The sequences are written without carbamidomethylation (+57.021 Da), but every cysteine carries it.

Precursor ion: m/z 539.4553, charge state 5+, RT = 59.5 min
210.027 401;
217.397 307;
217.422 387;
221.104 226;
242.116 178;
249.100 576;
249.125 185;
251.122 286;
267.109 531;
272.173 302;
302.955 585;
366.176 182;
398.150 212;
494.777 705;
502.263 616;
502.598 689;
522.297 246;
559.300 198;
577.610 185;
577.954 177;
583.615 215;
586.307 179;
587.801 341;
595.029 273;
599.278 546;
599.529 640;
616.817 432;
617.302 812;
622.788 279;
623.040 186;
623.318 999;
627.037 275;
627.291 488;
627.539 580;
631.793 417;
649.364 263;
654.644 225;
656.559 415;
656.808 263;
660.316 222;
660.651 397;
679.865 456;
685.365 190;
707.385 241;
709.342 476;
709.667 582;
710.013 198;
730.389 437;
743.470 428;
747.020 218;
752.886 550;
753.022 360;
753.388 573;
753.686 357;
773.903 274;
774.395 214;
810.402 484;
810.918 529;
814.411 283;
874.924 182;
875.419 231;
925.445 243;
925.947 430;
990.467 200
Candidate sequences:
- AVEHMFETEDGSKDEWRGMVLAR 0.90
Chemical formula: C115H177N33O38S2
Calculated monoisotopic mass: 2692.2374 Da
Precursor mass error: +1.0 ppm
Matched intensity: 35%
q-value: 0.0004
Taxon: Homo sapiens
Peak labels: 366.176: internal-VEH, 398.150: internal-EHM, 494.777: y8++, 502.263: y13+++, 502.598: y13+++ isotope, 559.300: y9++, 583.615: y15+++, 616.817: y10++, 617.302: y16+++, 660.316: y17+++, 660.651: y17+++ isotope, 709.342: y18+++, 752.886: y13++, 753.022: y19+++, 753.388: y13++ isotope, 810.402: y14++, 874.924: y15++, 875.419: y15++ isotope, 925.445: y16++, 925.947: y16++ isotope

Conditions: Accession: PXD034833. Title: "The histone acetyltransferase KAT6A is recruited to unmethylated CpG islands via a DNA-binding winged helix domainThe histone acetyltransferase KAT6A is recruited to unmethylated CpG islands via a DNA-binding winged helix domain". The sample was prepared from Homo sapiens. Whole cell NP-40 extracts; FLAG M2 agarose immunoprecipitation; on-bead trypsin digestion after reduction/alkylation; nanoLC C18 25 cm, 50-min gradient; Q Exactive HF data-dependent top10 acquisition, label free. The sample: strain: HEK293; material: cells; extract: FLAG immunoprecipitation. Digested with trypsin. The measurements used Q Exactive HF as the mass spectrometer and HCD for fragmentation.